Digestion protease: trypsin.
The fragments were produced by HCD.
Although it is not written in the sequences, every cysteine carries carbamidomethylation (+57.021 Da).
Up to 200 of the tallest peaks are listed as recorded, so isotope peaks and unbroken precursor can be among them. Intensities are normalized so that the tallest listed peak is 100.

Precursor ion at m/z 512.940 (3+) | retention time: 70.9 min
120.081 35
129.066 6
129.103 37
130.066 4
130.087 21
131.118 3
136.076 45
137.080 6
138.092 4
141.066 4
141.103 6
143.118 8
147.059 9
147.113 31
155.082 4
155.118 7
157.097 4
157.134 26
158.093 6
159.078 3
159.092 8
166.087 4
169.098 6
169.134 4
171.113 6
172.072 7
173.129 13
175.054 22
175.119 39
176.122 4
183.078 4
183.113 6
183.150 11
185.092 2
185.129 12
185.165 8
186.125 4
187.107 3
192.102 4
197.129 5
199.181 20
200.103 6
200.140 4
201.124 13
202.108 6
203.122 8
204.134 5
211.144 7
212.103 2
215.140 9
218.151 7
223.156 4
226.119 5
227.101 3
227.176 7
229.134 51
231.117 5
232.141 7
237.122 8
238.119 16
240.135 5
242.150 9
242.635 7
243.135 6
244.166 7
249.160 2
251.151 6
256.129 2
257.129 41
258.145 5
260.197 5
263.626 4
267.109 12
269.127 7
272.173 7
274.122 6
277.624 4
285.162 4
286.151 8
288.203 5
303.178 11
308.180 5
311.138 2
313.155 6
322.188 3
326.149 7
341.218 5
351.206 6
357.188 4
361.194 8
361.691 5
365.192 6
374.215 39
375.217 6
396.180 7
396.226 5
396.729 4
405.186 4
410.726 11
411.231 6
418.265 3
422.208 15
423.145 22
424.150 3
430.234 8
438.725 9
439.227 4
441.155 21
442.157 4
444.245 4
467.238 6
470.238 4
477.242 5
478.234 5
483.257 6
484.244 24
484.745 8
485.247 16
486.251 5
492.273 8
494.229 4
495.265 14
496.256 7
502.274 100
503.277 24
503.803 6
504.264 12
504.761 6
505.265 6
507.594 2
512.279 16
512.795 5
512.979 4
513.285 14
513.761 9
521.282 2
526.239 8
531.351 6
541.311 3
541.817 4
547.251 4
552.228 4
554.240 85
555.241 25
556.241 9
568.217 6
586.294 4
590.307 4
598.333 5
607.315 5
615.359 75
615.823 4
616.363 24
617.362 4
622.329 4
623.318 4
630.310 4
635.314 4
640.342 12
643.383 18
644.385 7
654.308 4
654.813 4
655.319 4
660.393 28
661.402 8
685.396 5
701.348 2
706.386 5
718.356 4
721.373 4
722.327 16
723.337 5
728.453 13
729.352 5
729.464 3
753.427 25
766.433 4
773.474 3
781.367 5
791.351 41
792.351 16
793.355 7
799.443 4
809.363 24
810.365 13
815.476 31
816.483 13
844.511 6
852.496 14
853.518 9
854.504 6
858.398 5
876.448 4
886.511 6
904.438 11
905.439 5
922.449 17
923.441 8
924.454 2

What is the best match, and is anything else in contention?
(carb)-HEMLPASLIQAQR (90%)

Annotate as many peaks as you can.
158.093,y1-NH3
175.119,y1
176.122,y1 13C
238.119,internal PAS-H2O
256.129,internal PAS
277.624,b4++
286.151,y2-NH3
303.178,y2
308.180,y5++
326.149,b5++
357.188,y3-NH3
374.215,y3
375.217,y3 13C
396.180,b7-H2O++
405.186,b7++
423.145,b3-H2O
424.150,b3-H2O 13C
441.155,b3
442.157,b3 13C
502.274,y4
503.277,y4 13C
554.240,b4
555.241,b4 13C
556.241,b4 13C2
598.333,y5-NH3
615.359,y5
616.363,y5 13C
617.362,y5 13C2
722.327,b6
723.337,b6 13C
781.367,a7
791.351,b7-H2O
792.351,b7-H2O 13C
793.355,b7-H2O 13C2
809.363,b7
810.365,b7 13C
815.476,y7
816.483,y7 13C
886.511,y8
904.438,b8-H2O
905.439,b8-H2O 13C
922.449,b8

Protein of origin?
6-phosphogluconate dehydrogenase, decarboxylating (PGD, P52209), residues 435 to 447.

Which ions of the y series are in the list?
y1, y2, y3, y4, y5, y7 and y8.

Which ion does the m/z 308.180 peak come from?
The peak at m/z 308.180 is the ion y5++, which here means the last 5 residues (IQAQR), charge 2+.